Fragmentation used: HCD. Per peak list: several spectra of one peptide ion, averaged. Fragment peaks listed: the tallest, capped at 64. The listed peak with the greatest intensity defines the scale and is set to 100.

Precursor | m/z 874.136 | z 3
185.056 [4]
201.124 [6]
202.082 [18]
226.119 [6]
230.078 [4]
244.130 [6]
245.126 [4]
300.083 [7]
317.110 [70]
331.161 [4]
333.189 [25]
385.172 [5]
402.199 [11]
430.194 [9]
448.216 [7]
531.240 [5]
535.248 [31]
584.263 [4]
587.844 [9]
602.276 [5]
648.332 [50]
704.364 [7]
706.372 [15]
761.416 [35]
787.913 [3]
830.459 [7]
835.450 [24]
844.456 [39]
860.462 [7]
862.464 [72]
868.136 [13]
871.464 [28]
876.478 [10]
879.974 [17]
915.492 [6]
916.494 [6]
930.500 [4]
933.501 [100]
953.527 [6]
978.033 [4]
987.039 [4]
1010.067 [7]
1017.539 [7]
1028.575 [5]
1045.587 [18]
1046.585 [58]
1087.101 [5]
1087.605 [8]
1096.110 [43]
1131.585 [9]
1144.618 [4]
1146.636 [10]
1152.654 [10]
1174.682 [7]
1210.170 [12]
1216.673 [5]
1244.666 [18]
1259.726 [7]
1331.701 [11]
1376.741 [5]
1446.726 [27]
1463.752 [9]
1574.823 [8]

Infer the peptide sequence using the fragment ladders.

The precursor appears at m/z 874.136 with charge 3+; its neutral mass is 2619.386 Da.

y ions read from the C-terminal end; the starting point is water plus a proton (19.018):
y ion 333.189: +314.171 = possibly K + W
y ion 448.216: +115.027 = D
y ion 535.248: +87.032 = S
y ion 648.332: +113.084 = L/I
y ion 761.416: +113.084 = L/I
y ion 862.464: +101.048 = T
y ion 933.501: +71.037 = A
y ion 1046.585: +113.084 = L/I
y ion 1174.682: +128.097 = K
y ion 1376.741: +202.059 = possibly A + M, or C + V, or D + S
What remains between the final y ion and the whole peptide (MH+)? 1243.65 = an unassigned stretch

b ladder (N-terminus first), start = proton (1.007):
b2 202.082: +201.075 = possibly N + S
b3 317.110: +115.028 = D
b4 430.194: +113.084 = L/I
b5 531.240: +101.046 = T
b6 602.276: +71.036 = A
b8 871.464: +269.188 = possibly L/I + R
b10 1131.585: +260.121 = possibly L/I + M(+15.99), or P + Y
b11 1244.666: +113.081 = L/I
b12 1331.701: +87.035 = S
b13 1446.726: +115.025 = D
b14 1574.823: +128.097 = K

Partial sequence: [201.075]DLTA[269.188][260.121]LSDKLATLLSD[314.171]. Mass does not tell L from I, so L stands for either.

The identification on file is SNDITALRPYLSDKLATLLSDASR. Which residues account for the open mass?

Gap 201.075 -> SN (201.075)
Gap 269.188 -> LR (269.185)
Gap 260.121 -> PY (260.116)
Gap 314.171 -> ASR (314.170)
Its calculated mass is 2619.387 Da, and the precursor gives 2619.386.

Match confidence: almost certain, 99%
Matched peaks:
- y3, 333.189
- y4, 448.216
- y5, 535.248
- y6, 648.332
- y7, 761.416
- y8, 862.464
- y9, 933.501
- y10, 1046.585
- y11, 1174.682
- y11++, 587.844
- y13, 1376.741
- y17++, 953.527
- y18++, 1010.067
- y19++, 1045.587
- y20++, 1096.110
- y21++, 1152.654
- y22++, 1210.170
- b2, 202.082
- b3, 317.110
- b4, 430.194
- b5, 531.240
- b6, 602.276
- b8, 871.464
- b10, 1131.585
- b11, 1244.666
- b12, 1331.701
- b13, 1446.726
- b14, 1574.823
- b14++, 787.913
- b15++, 844.456
- b16++, 879.974
- b17++, 930.500
- b18++, 987.039
- b20++, 1087.101
- b21++, 1144.618
- y2-NH3, 245.126
- y9-H2O, 915.492
- y10-H2O, 1028.575
- y20-NH3++, 1087.605
- b2-NH3, 185.056
- b3-NH3, 300.083
- b6-H2O, 584.263
- b15-H2O++, 835.450
- b18-H2O++, 978.033
- a4, 402.199
- a11, 1216.673
- precursor-H2O+++, 868.136
- internal LS, 201.124
- internal ND, 230.078
- internal DK, 244.130
- internal SDK, 331.161
- internal PYLSDK, 704.364
- y9-H2O isotope, 916.494